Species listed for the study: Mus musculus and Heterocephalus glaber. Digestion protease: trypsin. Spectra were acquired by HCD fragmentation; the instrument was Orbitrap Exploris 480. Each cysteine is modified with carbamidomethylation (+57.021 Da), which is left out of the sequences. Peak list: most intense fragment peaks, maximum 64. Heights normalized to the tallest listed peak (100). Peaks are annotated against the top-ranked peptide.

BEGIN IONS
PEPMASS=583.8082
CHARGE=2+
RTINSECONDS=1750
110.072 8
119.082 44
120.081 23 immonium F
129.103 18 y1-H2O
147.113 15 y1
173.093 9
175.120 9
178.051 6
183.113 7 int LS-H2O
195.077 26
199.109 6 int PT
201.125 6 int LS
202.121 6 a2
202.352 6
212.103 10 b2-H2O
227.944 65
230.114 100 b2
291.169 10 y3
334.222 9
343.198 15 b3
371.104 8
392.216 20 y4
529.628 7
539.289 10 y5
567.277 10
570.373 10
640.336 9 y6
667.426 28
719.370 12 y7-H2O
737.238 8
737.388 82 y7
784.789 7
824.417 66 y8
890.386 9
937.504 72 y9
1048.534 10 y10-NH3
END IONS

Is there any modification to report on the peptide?
None to report.

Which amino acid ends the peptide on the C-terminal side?
K = lysine.

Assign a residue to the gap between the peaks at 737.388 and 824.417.
gap=87.029; residue=serine (S); residue mass=87.032

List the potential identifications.
TQLSPTFTSGK
Est. probability: 99%
Could also be: -

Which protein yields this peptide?
unspecific monooxygenase (GW7_11695, G5B8B0, Heterocephalus glaber), residues 181 to 191; it is shared, with other genes numbering 2.

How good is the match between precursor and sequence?
Calc. m/z 583.8062, error +3.4 ppm.

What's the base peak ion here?
The identity of the m/z 230.114 peak is b2: the first 2 residues (TQ), charge 1+.